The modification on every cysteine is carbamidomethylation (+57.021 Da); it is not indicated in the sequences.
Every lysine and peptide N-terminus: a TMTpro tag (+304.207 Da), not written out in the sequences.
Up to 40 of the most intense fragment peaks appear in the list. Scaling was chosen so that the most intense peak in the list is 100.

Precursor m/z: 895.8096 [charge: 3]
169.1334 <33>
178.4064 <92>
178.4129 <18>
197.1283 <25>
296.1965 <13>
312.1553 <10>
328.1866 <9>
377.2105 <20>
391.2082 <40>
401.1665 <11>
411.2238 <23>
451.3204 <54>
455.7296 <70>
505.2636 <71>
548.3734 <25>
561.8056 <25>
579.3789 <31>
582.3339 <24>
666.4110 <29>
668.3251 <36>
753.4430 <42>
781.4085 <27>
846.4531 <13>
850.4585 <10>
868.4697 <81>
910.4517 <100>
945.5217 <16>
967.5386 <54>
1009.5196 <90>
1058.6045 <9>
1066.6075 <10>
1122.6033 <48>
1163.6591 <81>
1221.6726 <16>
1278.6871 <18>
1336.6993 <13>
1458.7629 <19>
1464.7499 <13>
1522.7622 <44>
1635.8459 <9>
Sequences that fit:
  SM(ox)EIEVLVDADPVVDSSQK | 99%
Modified residues: oxidation on M2 | Chemical formula: C103[13C]14H195N23[15N]4O41S | Monoisotopic mass: 2684.4076 Da | Matched intensity: 73% | Backbone bonds with an ion: 16 of 18 | Protein's organism: Homo sapiens | Precursor neutral mass: 2684.407 Da | Residues whose order the peaks leave open: S1-E3
Assigned peaks:
- b(5), 910.4517
- b(6), 1009.5196
- y(5), 868.4697
- y(8), 1163.6591
- y(1), 451.3204
- y(6), 967.5386
- b(7), 1122.6033
- b(11), 1522.7622
- y(4), 753.4430
- b(3), 668.3251
- internal PV-CO, 169.1334
- y(2), 579.3789
- y(3), 666.4110
- b(4), 781.4085
- internal PV, 197.1283
- y(8)²⁺, 582.3339
- internal DPVV, 411.2238
- b(11)-CH4SO, 1458.7629
- y(9), 1278.6871
- b(6)-CH4SO, 945.5217
- b(8), 1221.6726
- b(9), 1336.6993
- internal PVV, 296.1965
- y(11), 1464.7499
- b(5)-CH4SO, 846.4531
- internal VDAD, 401.1665
- internal DPV, 312.1553
- y(5)-H2O, 850.4585
- y(7), 1066.6075
- internal LVD, 328.1866
- b(7)-CH4SO, 1058.6045

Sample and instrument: Origin (species): Homo sapiens. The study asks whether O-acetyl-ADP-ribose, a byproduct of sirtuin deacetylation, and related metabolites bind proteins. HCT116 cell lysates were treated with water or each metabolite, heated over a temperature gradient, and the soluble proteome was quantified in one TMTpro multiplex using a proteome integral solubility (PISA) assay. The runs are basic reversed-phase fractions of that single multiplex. Recorded for this sample: strain: HCT116; material: cell lysate; extract: soluble fraction after 48-58 °C heat gradient; multiplexed treatments: water control, O-acetyl-ADP-ribose, ADP-ribose, nicotinamide, NAD, AMP (1 mM each). The proteins had been digested by trypsin. MS/MS on Orbitrap Fusion Lumos, fragmentation by HCD.